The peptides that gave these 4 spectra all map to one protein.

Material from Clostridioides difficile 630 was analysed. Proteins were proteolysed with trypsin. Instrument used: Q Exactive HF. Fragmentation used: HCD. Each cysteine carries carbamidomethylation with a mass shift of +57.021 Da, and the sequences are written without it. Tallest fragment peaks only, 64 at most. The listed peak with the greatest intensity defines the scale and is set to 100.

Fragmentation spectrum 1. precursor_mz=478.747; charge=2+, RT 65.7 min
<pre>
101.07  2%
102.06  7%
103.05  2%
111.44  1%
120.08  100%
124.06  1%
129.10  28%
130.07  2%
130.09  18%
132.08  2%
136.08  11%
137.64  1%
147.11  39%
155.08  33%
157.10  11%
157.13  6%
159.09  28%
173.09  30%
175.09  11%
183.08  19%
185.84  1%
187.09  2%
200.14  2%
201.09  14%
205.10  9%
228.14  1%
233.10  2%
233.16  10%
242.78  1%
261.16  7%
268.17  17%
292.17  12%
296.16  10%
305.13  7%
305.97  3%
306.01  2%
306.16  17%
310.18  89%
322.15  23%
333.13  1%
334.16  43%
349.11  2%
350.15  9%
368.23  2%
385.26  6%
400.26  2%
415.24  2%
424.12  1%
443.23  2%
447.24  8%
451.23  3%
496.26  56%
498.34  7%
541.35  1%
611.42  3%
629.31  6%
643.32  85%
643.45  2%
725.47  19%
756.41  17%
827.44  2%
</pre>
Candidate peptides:
1. EAIFWYK - 99%
Fragment matches: 120.08 F immonium; 310.18 y2; 643.32 y4; 496.26 y3; 334.16 int(FW); 147.11 y1; 173.09 a2; 129.10 y1-H2O; 159.09 W immonium; 322.15 int(WY-CO); 183.08 b2-H2O; 130.09 y1-NH3; 306.16 int(FW-CO); 756.41 y5; 201.09 b2; 292.17 y2-H2O; 136.08 Y immonium; 233.16 int(IF-CO); 296.16 b3-H2O; 350.15 int(WY); 447.24 int(IFW); 261.16 int(IF); 102.06 a1; 629.31 b5-H2O; 443.23 b4-H2O

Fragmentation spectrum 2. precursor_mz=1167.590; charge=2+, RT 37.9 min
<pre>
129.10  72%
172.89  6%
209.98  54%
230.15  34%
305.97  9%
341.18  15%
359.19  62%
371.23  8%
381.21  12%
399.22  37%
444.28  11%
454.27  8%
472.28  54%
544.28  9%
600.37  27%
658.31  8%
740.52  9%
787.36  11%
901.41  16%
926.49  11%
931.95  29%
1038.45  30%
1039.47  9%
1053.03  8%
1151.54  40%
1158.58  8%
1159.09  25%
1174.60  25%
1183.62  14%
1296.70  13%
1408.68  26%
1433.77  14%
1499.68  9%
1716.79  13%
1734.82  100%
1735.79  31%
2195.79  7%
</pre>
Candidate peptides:
1. TKEIKPNDSAVLHNENYFSK - 99%
Fragment matches: 1734.82 y15; 129.10 y1-H2O; 359.19 b3; 472.28 b4; 1151.54 y9; 230.15 b2; 1038.45 y8; 931.95 y16++; 600.37 b5; 1408.68 y12; 1159.09 precursor-NH3++; 901.41 y7; 341.18 b3-H2O; 1183.62 b11; 1433.77 b13; 1716.79 y15-H2O; 1296.70 b12; 381.21 y3; 926.49 b8; 787.36 y6; 444.28 a4; 544.28 y4; 658.31 y5; 454.27 b4-H2O; 1158.58 precursor-H2O++; 371.23 int(KEI); 1053.03 y18++

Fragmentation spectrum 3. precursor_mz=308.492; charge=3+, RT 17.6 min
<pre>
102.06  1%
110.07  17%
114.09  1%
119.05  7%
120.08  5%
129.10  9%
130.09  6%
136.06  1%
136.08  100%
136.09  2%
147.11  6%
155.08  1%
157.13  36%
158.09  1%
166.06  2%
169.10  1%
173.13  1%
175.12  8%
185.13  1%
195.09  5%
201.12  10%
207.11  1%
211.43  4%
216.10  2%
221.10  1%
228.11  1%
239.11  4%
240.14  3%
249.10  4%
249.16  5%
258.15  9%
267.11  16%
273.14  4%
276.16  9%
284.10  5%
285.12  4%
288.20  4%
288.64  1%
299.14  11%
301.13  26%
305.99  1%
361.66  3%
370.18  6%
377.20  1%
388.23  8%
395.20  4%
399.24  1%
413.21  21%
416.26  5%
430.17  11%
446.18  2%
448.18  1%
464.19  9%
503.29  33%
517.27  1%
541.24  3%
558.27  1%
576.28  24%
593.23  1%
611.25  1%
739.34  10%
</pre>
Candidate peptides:
1. AIYYHEK - 99%
Fragment matches: 136.08 Y immonium; 157.13 a2; 301.13 int(YH); 576.28 y4; 413.21 y3; 110.07 H immonium; 267.11 int(HE); 430.17 int(YHE); 739.34 y5; 258.15 y2-H2O; 129.10 y1-H2O; 276.16 y2; 464.19 int(YYH); 147.11 y1; 370.18 y5++; 130.09 y1-NH3; 249.10 int(HE-H2O); 239.11 int(HE-CO); 395.20 y3-H2O; 273.14 int(YH-CO); 361.66 y5-NH3++; 558.27 y4-H2O; 593.23 int(YYHE); 102.06 E immonium; 207.11 y3++; 185.13 b2; 288.64 y4++

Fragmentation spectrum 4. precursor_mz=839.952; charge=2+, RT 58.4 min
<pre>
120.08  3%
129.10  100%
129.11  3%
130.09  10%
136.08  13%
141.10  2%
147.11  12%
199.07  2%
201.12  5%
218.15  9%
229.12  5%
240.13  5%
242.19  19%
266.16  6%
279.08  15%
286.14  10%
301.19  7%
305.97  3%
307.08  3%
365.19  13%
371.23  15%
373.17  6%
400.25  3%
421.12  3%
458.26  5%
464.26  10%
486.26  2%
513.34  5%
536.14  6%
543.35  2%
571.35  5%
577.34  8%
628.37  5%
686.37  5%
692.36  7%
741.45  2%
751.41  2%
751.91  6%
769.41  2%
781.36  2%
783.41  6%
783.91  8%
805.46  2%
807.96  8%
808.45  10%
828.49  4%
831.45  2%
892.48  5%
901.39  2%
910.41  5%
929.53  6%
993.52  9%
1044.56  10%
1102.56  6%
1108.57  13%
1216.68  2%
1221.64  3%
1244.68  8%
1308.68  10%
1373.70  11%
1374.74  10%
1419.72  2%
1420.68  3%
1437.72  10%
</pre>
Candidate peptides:
1. IKESLDTSIDIVM[Oxidation]AK - 99%
Fragment matches: 129.10 y1-H2O; 242.19 b2; 371.23 b3; 1108.57 y10; 365.19 y3; 147.11 y1; 808.45 precursor-CH4SO++ iso1; 1044.56 y10-CH4SO; 1308.68 y12; 464.26 y4; 1437.72 y13; 130.09 y1-NH3; 993.52 y9; 218.15 y2; 1244.68 y12-CH4SO; 577.34 y5; 783.91 y14++ iso1; 807.96 precursor-CH4SO++; 301.19 y3-CH4SO; 692.36 y6; 929.53 y9-CH4SO; 783.41 y14++; 1102.56 b10; 892.48 y8; 686.37 b6; 201.12 y2-NH3; 458.26 b4; 513.34 y5-CH4SO; 571.35 b5; 628.37 y6-CH4SO; 828.49 y8-CH4SO; 400.25 y4-CH4SO; 1221.64 y11; 1420.68 y13-NH3; 751.41 y14-CH4SO++; 805.46 y7; 543.35 a5; 1419.72 y13-H2O; 769.41 b7-H2O; 831.45 precursor-NH3++

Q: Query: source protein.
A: Glycosyl transferase, family 2 (CD630_33500, Q180J5).

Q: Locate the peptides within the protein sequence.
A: IKESLDTSIDIVMAK (98-112), EAIFWYK (281-287), AIYYHEK (328-334), TKEIKPNDSAVLHNENYFSK (335-354).

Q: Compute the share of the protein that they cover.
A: They cover 49 of 358 residues (14%).